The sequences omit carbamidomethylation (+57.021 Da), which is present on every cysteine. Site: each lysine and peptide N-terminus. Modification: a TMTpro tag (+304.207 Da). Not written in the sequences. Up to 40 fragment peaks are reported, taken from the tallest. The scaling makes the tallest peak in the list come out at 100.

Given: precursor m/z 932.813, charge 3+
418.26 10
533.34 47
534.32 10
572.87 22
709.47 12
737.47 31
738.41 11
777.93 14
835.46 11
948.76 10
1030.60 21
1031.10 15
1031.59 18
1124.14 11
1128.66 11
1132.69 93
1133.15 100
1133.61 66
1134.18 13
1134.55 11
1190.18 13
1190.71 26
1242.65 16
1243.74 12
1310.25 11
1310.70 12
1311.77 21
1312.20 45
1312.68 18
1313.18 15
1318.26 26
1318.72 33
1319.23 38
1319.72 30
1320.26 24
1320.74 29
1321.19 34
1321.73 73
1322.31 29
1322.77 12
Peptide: LDGFPPGRPSPENLNQICLPDR (0.90)
Modifications: only the fixed ones; Theoretical neutral mass: 2795.4349 Da; Share of listed intensity explained: 35%; Bonds covered: 7 of 21; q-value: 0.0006; From protein: Extracellular matrix protein 1 (ECM1, A0A5K1UPK1); Residues: 191-212; Order not fixed by the main ion series: G3-F4, P5-R8, P9-E12, L14-N15, Q16-R22
Explained peaks: b1 418.26 | b2 533.34 | b2 iso1 534.32 | b8(2+) 572.87 | a4 709.47 | b4 737.47 | b4 iso1 738.41 | b12(2+) 777.93 | b15(2+) 948.76 | y18(2+) 1030.60 | y9 1128.66 | y20(2+) 1132.69 | y21(2+) 1190.18 | y10 1242.65 | y10 iso1 1243.74 | b10-18 1310.70 | b21(2+) or b10-17 1311.77

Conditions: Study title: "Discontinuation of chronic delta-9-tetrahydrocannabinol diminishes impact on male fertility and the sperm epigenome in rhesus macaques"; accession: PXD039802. The sample derives from Macaca mulatta. Sample conditions: run type: fraction series; material: seminal fluid; mixed conditions: pre-THC, moderate THC, heavy THC and post-discontinuation samples plus pooled reference. The digesting enzyme was trypsin. Recorded on Orbitrap Fusion. The fragment scans are low resolution (about ±0.5 m/z).